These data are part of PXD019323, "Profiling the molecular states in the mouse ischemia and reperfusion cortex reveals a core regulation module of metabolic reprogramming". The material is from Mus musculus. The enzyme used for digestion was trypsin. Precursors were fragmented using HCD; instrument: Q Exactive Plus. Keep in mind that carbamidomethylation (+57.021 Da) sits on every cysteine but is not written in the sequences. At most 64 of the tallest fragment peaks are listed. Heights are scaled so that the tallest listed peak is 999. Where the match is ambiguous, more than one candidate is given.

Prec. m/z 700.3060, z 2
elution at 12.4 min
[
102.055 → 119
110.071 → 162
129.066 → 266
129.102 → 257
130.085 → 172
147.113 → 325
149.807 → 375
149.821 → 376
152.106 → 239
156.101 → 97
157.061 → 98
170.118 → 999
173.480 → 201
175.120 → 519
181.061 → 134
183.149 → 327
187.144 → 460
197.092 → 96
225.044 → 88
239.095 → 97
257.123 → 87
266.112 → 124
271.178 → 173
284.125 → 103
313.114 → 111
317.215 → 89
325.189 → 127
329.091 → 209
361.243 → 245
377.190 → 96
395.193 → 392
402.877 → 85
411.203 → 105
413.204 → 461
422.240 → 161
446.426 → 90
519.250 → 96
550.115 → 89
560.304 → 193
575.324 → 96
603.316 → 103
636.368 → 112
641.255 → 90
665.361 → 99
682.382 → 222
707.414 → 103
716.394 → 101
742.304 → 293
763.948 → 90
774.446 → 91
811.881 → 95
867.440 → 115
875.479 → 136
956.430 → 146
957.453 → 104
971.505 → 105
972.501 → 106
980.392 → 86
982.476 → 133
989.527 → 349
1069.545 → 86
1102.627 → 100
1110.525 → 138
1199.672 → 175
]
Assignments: y1+ +K (147.113); y3+ +FQ (422.240); y4+ +K[hydroxyisobutyryl] (636.368); y5+ +A (707.414); y6+ +C (867.440); y7+ +D (982.476); y9+ +GA (1110.525); y1-H2O+ (129.102); y1-NH3+ (130.085); b3-H2O+ (329.091); a1+ (102.055)
Peptide: ECGADCAK[hydroxyisobutyryl]FQK (low)